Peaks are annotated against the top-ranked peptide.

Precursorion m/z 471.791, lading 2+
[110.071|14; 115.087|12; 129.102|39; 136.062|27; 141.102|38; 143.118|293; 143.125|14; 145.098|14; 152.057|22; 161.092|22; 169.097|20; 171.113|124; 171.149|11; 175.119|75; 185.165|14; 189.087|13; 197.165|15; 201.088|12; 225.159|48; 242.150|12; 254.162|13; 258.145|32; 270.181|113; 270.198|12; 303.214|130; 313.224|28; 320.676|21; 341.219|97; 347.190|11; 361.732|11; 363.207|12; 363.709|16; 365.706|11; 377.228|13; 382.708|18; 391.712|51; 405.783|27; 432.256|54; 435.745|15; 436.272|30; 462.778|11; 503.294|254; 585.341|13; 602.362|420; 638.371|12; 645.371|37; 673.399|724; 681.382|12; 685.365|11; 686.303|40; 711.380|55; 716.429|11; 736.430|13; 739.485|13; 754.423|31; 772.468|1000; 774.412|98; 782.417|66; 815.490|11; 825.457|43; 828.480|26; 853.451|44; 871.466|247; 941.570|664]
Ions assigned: {"a2": 143.12, "b2": 171.11, "y1": 175.12, "int(AE)": 201.09, "int(AVA)": 242.15, "int(EK)": 258.15, "b3": 270.18, "y2": 303.21, "a4": 313.22, "b4": 341.22, "y3": 432.26, "y8++": 436.27, "y4": 503.29, "y5-NH3": 585.34, "y5": 602.36, "y6": 673.40, "y7": 772.47}
Possible peptides:
- AVVAVAEKR (0.99)
Modifications: none; Formula: C41H75N13O12; Protein's organism: Homo sapiens; Precursor neutral mass: 941.567 Da

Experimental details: Organism of origin: Homo sapiens. Sample details: material: primary tumor tissue (colon); clinical group: colorectal adenocarcinoma; extract: HLA class I peptides (W6/32 immunoprecipitation). Protease: none. Spectra were acquired on Orbitrap Ascend.